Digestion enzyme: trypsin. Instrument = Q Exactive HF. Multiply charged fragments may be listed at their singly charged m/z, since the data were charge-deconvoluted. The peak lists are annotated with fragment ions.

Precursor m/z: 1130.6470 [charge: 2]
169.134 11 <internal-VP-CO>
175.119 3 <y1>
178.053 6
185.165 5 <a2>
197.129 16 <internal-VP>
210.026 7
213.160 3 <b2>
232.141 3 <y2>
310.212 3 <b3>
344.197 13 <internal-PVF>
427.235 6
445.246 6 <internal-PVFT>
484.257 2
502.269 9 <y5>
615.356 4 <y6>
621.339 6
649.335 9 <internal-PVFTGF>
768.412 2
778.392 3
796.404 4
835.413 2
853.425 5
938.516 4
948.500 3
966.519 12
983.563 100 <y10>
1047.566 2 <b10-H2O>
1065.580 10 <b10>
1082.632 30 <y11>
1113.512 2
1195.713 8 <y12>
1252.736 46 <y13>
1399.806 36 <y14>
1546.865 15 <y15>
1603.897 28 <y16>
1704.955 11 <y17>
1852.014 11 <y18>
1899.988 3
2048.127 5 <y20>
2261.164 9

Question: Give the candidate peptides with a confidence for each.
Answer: IVPVFTGFFGLVPTGLLNGVGR
How sure: very high, 99%